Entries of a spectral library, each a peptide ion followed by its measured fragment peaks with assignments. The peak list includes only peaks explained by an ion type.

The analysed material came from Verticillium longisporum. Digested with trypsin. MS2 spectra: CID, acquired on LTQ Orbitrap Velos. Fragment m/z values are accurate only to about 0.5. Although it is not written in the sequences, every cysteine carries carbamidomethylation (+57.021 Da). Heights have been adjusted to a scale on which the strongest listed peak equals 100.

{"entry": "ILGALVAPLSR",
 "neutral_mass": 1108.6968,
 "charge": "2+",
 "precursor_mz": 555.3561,
 "data": [[227.1, 6, "b2"], [284.2, 6, "b3"], [327.2, 8, "a4"], [355.2, 21, "b4"], [454.2, 12, "y4-H2O"], [468.3, 32, "b5"], [472.4, 57, "y4"], [543.3, 100, "y5"], [546.5, 21, "prec-H2O²⁺"], [567.3, 24, "b6"], [638.6, 38, "b7"], [642.4, 79, "y6"], [755.5, 41, "y7"], [883.5, 32, "y9"]]}
Reliability: 99%

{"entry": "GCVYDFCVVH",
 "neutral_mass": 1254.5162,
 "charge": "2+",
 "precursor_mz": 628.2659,
 "data": [[218.0, 9, "b2"], [317.2, 18, "b3"], [354.4, 7, "y3"], [470.5, 14, "y7²⁺"], [480.4, 8, "b4"], [514.4, 14, "y4"], [595.3, 18, "b5"], [618.9, 100, "prec-H2O²⁺"], [661.5, 12, "y5"], [742.2, 11, "b6"], [776.5, 24, "y6"], [939.5, 76, "y7"], [1038.4, 37, "y8"], [1100.3, 16, "b9"]]}
Reliability: 99%